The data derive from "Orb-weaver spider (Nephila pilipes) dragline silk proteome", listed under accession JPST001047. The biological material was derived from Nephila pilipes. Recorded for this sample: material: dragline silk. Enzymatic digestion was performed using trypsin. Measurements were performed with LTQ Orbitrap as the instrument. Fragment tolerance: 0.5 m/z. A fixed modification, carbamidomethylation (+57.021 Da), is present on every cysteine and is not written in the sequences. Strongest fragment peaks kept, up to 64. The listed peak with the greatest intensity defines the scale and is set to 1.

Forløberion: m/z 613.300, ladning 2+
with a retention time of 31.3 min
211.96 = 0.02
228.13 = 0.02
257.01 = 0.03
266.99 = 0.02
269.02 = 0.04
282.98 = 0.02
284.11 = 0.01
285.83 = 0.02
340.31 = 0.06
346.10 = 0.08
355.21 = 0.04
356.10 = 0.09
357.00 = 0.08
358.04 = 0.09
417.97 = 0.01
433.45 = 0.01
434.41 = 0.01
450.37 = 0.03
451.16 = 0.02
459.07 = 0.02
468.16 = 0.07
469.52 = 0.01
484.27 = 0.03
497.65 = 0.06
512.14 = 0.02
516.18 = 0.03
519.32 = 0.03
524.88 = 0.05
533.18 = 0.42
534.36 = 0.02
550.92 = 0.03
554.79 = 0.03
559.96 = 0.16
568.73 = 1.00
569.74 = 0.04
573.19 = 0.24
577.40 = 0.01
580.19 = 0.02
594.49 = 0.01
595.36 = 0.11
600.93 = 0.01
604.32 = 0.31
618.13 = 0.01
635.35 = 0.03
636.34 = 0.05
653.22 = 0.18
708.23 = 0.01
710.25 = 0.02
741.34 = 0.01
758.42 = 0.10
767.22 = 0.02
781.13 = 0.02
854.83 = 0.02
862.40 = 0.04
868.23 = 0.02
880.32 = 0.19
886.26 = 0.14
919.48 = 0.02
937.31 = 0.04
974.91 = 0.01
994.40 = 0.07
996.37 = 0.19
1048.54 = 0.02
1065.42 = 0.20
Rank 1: GPGQQGQGGLGGAAA, probability 0.99
Calculated mass: 1224.5847 Da; Explained intensity: 42%; Bonds covered: 9 of 14; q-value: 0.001; Peptide ends: one end was not made by the enzyme
Peak annotations: 346.10 = y5; 459.07 = y6; 468.16 = b5; 516.18 = y7; 573.19 = y8; 604.32 = precursor-H2O++; 635.35 = b7-H2O; 636.34 = b7-NH3; 653.22 = b7; 710.25 = b8; 758.42 = y10; 767.22 = b9; 862.40 = b10-H2O; 880.32 = b10; 886.26 = y11; 919.48 = b11-H2O; 937.31 = b11; 994.40 = b12; 996.37 = y12-H2O; 1065.42 = b13